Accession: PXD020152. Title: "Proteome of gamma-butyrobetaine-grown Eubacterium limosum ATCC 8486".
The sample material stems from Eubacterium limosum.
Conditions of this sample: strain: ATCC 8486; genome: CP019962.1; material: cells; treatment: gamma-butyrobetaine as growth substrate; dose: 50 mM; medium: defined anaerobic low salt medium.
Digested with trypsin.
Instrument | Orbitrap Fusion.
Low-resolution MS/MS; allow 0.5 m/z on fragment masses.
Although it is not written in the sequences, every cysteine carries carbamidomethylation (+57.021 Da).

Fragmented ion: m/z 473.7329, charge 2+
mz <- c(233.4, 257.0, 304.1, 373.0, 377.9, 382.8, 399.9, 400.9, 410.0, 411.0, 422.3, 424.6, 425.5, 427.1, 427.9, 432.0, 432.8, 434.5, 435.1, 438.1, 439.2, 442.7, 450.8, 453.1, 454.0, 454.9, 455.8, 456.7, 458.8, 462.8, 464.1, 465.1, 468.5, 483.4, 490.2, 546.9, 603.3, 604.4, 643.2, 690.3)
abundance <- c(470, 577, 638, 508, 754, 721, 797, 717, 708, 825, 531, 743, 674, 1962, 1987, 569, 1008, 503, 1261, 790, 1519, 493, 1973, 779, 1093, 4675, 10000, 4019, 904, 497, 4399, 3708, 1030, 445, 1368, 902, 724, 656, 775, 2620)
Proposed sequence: GAGASLADER
Probability correct: 99%
PTMs: none
Molecular formula: C37H63N13O16
Theoretical neutral mass: 945.4516 Da
Mass error: -0.3 ppm
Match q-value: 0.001
Source protein: UDP-N-acetylmuramoyl-tripeptide--D-alanyl-D-alanine ligase (murF, A0ABT5ULY1)
Matched peaks:
y6 690.3
b6-H2O 439.2
y4 490.2
b8 643.2
y5 603.3
y2 304.1
b4 257.0